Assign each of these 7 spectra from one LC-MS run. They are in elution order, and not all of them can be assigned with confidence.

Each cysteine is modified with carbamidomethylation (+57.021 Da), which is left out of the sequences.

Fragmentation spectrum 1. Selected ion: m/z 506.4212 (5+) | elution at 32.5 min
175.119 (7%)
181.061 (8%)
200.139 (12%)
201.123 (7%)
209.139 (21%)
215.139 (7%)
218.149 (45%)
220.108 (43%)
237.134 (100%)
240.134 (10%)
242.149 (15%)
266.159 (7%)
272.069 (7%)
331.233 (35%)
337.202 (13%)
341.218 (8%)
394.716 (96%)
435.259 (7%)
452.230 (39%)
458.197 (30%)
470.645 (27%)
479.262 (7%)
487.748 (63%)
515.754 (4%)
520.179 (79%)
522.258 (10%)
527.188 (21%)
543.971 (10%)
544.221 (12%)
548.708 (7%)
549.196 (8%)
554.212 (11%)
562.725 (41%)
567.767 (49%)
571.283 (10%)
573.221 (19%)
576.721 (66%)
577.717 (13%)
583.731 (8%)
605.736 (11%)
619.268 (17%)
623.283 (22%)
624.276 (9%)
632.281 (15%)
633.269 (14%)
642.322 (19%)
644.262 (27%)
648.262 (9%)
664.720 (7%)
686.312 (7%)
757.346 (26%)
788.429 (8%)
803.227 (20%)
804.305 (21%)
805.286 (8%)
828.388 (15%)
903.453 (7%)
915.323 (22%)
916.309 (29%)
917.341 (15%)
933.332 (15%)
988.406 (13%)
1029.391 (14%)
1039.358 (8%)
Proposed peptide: [Acetyl]-HTECCHGDLLECADDRADLAK (90%)
Mods: acetylation on the N-terminus | Share of listed intensity explained: 34%
Peak labels:
- y2-H2O, 200.139
- y2-NH3, 201.123
- y2, 218.149
- y3, 331.233
- y6^2, 337.202
- y7^2, 394.716
- y8^2, 452.230
- internal-ADDR, 458.197
- y9^2, 487.748
- y10^2, 567.767
- y11-H2O^2, 623.283
- y11^2, 632.281
- y7, 788.429
- b13-H2O^2, 804.305
- y8, 903.453

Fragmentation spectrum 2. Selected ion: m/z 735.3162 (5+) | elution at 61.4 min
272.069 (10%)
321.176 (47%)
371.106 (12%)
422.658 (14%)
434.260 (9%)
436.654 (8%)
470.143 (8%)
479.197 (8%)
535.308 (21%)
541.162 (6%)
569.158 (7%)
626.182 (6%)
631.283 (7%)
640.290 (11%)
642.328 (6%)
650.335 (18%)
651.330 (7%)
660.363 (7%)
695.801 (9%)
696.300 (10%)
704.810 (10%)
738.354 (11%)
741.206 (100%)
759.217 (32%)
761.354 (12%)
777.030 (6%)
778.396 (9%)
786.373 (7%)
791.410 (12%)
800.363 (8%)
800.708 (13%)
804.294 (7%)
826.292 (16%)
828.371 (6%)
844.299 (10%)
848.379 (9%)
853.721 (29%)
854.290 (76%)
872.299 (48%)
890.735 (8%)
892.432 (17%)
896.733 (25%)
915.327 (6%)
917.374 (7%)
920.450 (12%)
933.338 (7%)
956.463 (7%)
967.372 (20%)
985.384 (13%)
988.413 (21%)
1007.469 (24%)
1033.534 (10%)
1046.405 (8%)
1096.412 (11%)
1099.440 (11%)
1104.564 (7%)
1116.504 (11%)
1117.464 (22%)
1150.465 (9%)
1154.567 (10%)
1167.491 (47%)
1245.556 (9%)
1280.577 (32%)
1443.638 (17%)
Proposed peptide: ECCHGDLLECADDRADLAKYICENQDSISSK (90%)
Mods: only the fixed ones | Share of listed intensity explained: 59%
Peak labels:
- b2-H2O, 272.069
- y3, 321.176
- b6-H2O^2, 371.106
- y4, 434.260
- b7^2, 436.654
- internal-CHGD, 470.143
- b4-H2O, 569.158
- b5-H2O, 626.182
- y19^3, 738.354
- b6-H2O, 741.206
- b6, 759.217
- y13^2, 786.373
- y22^3, 853.721
- b7-H2O, 854.290
- b7, 872.299
- y23^3, 896.733
- b8-H2O, 967.372
- b8, 985.384
- y9, 1007.469
- b9-H2O, 1096.412
- y10-NH3, 1150.465
- y10, 1167.491
- y11, 1280.577
- y12, 1443.638

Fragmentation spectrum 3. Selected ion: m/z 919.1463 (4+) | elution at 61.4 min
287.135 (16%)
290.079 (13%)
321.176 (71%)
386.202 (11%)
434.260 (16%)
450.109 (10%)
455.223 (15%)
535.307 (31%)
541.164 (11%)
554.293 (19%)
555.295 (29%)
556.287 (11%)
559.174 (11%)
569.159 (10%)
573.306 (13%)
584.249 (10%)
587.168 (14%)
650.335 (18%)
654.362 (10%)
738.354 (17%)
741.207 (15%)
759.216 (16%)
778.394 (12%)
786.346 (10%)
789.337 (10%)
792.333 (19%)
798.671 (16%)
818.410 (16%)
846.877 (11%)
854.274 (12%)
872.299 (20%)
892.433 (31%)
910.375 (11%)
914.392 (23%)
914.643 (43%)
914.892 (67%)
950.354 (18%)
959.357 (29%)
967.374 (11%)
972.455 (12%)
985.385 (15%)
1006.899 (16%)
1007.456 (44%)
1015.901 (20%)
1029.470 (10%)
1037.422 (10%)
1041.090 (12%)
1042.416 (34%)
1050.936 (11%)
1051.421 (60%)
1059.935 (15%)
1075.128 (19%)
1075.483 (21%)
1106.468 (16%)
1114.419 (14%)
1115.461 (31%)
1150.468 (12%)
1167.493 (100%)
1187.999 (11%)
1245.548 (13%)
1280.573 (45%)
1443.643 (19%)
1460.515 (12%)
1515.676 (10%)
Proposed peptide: ECCHGDLLECADDRADLAKYICENQDSISSK with an M+1 precursor (90%)
Mods: only the fixed ones | Share of listed intensity explained: 66%
Peak labels:
- b2, 290.079
- y3, 321.176
- y4, 434.260
- b3, 450.109
- a4, 559.174
- b4-H2O, 569.159
- y10^2, 584.249
- b4, 587.168
- y19^3, 738.354
- b6-H2O, 741.207
- b6, 759.216
- b7, 872.299
- p-H2O^4, 914.392
- p-NH3^4, 914.643
- p-NH3^4 M+1, 914.892
- b16-H2O^2, 950.354
- b16^2, 959.357
- b8-H2O, 967.374
- b8, 985.385
- b17-H2O^2, 1006.899
- y9, 1007.456
- b17^2, 1015.901
- y27^3, 1029.470
- b18-H2O^2, 1042.416
- b18^2, 1051.421
- b19-H2O^2, 1106.468
- b9, 1114.419
- b19^2, 1115.461
- y10-NH3, 1150.468
- y10, 1167.493
- b20-H2O^2, 1187.999
- y11, 1280.573
- y12, 1443.643
- b12, 1460.515

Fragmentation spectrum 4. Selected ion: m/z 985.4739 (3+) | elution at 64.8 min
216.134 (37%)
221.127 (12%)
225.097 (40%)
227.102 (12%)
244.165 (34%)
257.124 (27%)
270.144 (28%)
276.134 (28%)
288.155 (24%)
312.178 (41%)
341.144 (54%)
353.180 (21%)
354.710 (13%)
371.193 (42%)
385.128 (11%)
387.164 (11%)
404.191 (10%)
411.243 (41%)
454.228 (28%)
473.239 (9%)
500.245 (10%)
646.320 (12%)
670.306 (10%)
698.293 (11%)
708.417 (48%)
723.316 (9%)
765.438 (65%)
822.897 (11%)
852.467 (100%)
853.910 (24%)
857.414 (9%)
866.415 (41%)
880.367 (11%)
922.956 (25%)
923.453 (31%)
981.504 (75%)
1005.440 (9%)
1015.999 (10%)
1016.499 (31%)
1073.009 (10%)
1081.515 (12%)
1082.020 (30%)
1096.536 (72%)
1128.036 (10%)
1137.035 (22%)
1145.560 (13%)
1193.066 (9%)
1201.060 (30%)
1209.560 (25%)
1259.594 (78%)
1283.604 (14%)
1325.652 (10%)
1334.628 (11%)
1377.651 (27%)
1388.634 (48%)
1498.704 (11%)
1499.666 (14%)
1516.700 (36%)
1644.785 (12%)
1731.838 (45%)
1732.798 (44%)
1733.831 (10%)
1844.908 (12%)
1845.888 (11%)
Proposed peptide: SLSTFQQMWISKQEYDESGPSIVHR with an M+1 precursor (70%); or SLSTFQ[Deamidated]QMWISKQEYDESGPSIVHR (10%); or SLSTFQQ[Deamidated]MWISKQEYDESGPSIVHR (10%)
Peak labels (top candidate):
- internal-SK, 216.134
- internal-QQ, 257.124
- b3-H2O, 270.144
- internal-FQ, 276.134
- b3, 288.155
- y2, 312.178
- y6^2, 354.710
- b4-H2O, 371.193
- internal-FQQ, 404.191
- y3, 411.243
- b6-H2O, 646.320
- y6, 708.417
- y7, 765.438
- y14^2, 822.897
- y8, 852.467
- y15-H2O^2, 857.414
- y15^2, 866.415
- y16^2, 922.956
- y16^2 M+1, 923.453
- y9, 981.504
- y17^2, 1015.999
- y17^2 M+1, 1016.499
- y18-NH3^2, 1073.009
- y18^2, 1081.515
- y18^2 M+1, 1082.020
- y10, 1096.536
- y19-NH3^2, 1137.035
- y19^2, 1145.560
- y20-NH3^2, 1201.060
- y20^2, 1209.560
- y11, 1259.594
- y12, 1388.634
- y13-H2O, 1498.704
- y13-NH3, 1499.666
- y13, 1516.700
- y14, 1644.785
- y15, 1731.838
- y16, 1844.908

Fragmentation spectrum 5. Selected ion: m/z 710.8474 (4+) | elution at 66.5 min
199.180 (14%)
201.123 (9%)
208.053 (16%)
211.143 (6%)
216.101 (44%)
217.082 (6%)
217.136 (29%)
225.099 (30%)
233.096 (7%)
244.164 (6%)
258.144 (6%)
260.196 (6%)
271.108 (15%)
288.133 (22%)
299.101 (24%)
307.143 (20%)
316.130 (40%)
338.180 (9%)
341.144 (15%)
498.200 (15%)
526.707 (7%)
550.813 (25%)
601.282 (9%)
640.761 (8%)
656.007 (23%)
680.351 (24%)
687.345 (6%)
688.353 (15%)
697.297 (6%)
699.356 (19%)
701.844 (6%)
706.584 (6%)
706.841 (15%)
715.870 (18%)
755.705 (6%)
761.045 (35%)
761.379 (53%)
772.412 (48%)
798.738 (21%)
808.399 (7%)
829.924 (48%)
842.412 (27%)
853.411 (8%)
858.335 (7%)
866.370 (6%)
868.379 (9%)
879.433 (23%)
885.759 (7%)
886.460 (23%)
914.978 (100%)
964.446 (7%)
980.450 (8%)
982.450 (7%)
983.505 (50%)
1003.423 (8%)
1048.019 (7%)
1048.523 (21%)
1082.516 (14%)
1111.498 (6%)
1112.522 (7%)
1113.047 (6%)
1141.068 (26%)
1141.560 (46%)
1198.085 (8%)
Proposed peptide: WEMIGEEHGIDLAGSDRGASALQLER (90%)
Mods: none | Share of listed intensity explained: 55%
Peak labels:
- a2, 288.133
- b2, 316.130
- y10^2, 550.813
- y19^3, 656.007
- y13^2, 680.351
- p-NH3^4, 706.584
- y14^2, 715.870
- y22^3, 761.045
- y22^3 M+1, 761.379
- y15^2, 772.412
- y23^3, 798.738
- y16^2, 829.924
- y24^3, 842.412
- y17^2, 886.460
- y18^2, 914.978
- y19^2, 983.505
- y20^2, 1048.019
- y22^2, 1141.068
- y22^2 M+1, 1141.560

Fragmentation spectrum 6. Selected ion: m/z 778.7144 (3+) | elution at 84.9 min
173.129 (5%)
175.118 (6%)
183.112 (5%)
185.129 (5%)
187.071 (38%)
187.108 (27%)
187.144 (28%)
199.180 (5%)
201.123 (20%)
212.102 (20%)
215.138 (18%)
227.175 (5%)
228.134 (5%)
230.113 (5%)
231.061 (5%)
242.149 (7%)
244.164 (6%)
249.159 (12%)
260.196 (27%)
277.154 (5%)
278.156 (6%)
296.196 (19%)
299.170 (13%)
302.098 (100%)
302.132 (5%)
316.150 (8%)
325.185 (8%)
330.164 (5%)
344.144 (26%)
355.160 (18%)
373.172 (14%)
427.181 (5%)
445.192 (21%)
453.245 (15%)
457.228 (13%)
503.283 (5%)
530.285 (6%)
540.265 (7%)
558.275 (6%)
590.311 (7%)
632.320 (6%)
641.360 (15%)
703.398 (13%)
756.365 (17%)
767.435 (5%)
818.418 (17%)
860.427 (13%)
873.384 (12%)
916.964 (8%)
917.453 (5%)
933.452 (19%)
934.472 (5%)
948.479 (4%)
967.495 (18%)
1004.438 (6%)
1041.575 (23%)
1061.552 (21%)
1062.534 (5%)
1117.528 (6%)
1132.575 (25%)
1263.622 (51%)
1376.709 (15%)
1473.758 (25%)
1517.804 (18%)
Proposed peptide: ADDVTLDDLIMAKDDLSGADIK (99%)
Mods: none | Share of listed intensity explained: 62%
Peak labels:
- internal-VT-CO, 173.129
- internal-VT-H2O, 183.112
- b2, 187.071
- internal-TL-CO, 187.144
- internal-LI-CO, 199.180
- internal-VT, 201.123
- internal-TL, 215.138
- internal-LI, 227.175
- internal-DD, 231.061
- y2, 260.196
- b3, 302.098
- internal-DVT, 316.150
- internal-TLD, 330.164
- internal-LDD, 344.144
- internal-DLSG, 373.172
- internal-TLDD, 445.192
- internal-LDDL, 457.228
- y5, 503.283
- y11-NH3^2, 558.275
- y6, 590.311
- y12^2, 632.320
- y7, 703.398
- y8, 818.418
- y16^2, 860.427
- y17^2, 916.964
- y9, 933.452
- y18^2, 967.495
- y10, 1061.552
- y11, 1132.575
- y12, 1263.622
- y13, 1376.709

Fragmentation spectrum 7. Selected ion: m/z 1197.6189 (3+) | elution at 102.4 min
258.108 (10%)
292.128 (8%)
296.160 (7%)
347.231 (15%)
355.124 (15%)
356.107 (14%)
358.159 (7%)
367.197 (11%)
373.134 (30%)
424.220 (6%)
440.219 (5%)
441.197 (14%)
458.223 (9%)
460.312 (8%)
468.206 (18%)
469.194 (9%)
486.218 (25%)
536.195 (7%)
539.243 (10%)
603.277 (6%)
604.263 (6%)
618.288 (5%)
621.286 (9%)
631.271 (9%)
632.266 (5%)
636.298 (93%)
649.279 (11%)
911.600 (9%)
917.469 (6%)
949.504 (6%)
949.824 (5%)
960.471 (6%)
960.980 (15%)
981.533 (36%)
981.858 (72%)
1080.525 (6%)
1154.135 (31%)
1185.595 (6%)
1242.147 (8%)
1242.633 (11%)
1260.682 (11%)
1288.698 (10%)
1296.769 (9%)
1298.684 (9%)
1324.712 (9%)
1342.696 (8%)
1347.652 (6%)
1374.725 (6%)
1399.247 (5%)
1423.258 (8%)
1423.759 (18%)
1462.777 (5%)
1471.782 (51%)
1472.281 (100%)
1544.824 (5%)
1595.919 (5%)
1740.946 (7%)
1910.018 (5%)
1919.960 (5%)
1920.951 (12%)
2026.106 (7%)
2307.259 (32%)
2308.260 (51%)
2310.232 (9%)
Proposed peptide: QEDLYPPTAGPDPALTAEEWLGGRDAGPLLISLK (90%)
Mods: none | Share of listed intensity explained: 58%
Peak labels:
- b2, 258.108
- internal-PPT, 296.160
- y3, 347.231
- b3-H2O, 355.124
- b3-NH3, 356.107
- internal-EDL, 358.159
- internal-PPTA, 367.197
- b3, 373.134
- internal-PPTAG, 424.220
- a4, 458.223
- y4, 460.312
- b4-H2O, 468.206
- b4-NH3, 469.194
- b4, 486.218
- internal-PTAGPD, 539.243
- a5, 621.286
- b5-H2O, 631.271
- b5-NH3, 632.266
- b5, 649.279
- y9, 911.600
- y22^2, 1154.135
- y25^2, 1288.698
- y13, 1296.769
- y27^2, 1374.725
- y28^2, 1423.258
- y28^2 M+1, 1423.759
- y29-H2O^2, 1462.777
- y29^2, 1471.782
- y29^2 M+1, 1472.281
- y30-NH3^2, 1544.824
- y15, 1595.919
- y19, 2026.106
- y22, 2307.259
- y22 M+1, 2308.260

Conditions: Species: Homo sapiens. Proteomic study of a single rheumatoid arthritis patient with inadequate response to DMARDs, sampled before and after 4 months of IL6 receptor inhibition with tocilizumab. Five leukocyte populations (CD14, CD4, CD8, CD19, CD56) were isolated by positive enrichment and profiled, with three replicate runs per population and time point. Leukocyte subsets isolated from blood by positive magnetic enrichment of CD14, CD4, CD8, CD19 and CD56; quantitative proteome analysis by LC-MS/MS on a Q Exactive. Conditions of this sample: clinical group: rheumatoid arthritis; material: CD8+ T cells; method: LC-MS/MS Q Exactive. Precursors were fragmented using HCD.